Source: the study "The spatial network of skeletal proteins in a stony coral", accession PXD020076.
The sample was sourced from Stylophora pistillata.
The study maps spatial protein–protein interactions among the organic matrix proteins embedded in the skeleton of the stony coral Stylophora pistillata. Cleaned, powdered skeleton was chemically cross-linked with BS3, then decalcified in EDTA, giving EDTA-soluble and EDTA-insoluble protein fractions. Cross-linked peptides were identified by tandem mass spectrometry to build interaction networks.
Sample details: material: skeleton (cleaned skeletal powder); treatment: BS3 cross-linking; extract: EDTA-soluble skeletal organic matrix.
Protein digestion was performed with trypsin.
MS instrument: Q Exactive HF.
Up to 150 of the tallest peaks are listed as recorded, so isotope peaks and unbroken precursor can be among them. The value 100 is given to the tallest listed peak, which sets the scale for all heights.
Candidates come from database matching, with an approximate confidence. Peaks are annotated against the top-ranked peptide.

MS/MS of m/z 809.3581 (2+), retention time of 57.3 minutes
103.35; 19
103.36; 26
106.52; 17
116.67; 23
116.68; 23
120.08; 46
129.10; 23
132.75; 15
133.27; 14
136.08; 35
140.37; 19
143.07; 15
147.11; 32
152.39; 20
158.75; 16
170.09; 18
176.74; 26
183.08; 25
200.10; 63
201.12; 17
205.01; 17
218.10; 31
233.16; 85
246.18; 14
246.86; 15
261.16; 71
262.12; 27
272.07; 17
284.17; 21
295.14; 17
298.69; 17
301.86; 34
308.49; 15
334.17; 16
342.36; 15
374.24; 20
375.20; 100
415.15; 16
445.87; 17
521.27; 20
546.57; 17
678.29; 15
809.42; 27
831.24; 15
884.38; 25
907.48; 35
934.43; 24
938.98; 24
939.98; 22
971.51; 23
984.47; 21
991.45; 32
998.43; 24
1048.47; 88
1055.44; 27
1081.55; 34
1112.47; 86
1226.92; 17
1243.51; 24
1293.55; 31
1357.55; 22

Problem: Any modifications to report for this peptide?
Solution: Yes. The peptide carries the following: oxidation on M10 and oxidation on M11.

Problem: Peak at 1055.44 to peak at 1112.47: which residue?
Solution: The peaks are 57.03 apart, matching glycine (G) with residue mass 57.02.

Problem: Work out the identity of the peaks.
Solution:
y1 147.11
y3 374.24
y4 521.27
y7 884.38
y8 998.43
y9 1055.44
y10 1112.47
y11 1243.51
b2 261.16
b3 375.20
b12 1357.55
y1-H2O 129.10
y8-CH4SO 934.43
y9-CH4SO 991.45
y10-CH4SO 1048.47
y12-CH4SO 1293.55
a2 233.16
immonium F 120.08

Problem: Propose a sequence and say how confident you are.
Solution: IFNMGGNSEM[Oxidation]M[Oxidation]LNK
Match probability: 0.99

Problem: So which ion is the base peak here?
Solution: mz=375.20; ion=b3; description=the first 3 residues (IFN), charge 1+

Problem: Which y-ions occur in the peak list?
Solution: y1, y3, y4, y7, y8, y9, y10 and y11.

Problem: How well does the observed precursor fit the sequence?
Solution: We calculate m/z 809.3571, so the error is +1.2 ppm.